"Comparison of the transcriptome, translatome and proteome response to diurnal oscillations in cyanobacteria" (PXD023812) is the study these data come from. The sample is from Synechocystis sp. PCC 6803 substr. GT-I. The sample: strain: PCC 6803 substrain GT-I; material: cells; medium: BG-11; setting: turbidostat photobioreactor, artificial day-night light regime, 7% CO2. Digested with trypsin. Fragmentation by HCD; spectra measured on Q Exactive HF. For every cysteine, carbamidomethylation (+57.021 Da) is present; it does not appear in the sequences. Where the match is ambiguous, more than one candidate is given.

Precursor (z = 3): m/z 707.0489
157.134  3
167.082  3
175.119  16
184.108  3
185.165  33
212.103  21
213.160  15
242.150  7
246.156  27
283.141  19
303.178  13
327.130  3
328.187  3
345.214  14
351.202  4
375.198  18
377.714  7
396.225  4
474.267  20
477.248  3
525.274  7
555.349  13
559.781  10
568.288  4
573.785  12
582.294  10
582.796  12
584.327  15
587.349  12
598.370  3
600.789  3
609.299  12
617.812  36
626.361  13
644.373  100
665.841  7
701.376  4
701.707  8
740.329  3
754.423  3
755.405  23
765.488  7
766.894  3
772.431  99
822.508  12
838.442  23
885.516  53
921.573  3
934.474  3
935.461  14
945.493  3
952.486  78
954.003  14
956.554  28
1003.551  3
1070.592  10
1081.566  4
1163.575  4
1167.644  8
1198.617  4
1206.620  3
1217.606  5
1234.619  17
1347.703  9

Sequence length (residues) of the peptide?
19 residues.

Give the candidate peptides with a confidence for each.
VLQREPDNPNALQGLVEAR
Probability: 0.99

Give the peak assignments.
y1 = 175.119, y2 = 246.156, y3 = 375.198, y4 = 474.267, y5 = 587.349, y6 = 644.373, y7 = 772.431, y8 = 885.516, y9 = 956.554, y10 = 1070.592, y11 = 1167.644, y11 2+ = 584.327, b2 = 213.160, b5 = 626.361, b7 = 838.442, b8 = 952.486, b9 2+ = 525.274, b10 = 1163.575, b10 2+ = 582.294, b11 = 1234.619, b11 2+ = 617.812, b12 = 1347.703, b14 2+ = 766.894, y7-H2O = 754.423, y7-NH3 = 755.405, y7-H2O 2+ = 377.714, b8-H2O = 934.474, b8-NH3 = 935.461, b10-NH3 2+ = 573.785, b11-NH3 2+ = 609.299, b12-NH3 2+ = 665.841, a2 = 185.165, a5 = 598.370, a11 = 1206.620, precursor-NH3 3+ = 701.376, NP-CO internal = 184.108, NP internal = 212.103, LQ internal = 242.150, PNA internal = 283.141, PDN internal = 327.130, PNAL internal = 396.225, b10 2+ iso1 = 582.796, precursor-NH3 3+ iso1 = 701.707
Another precursor seems to contribute: IVDTANRTNAAAVGPIPLPTK/3 at m/z 707.07, with b3 = 328.187, y3 = 345.214, y5 = 555.349, y7 = 765.488, y8 = 822.508, y9 = 921.573, b12 = 1198.617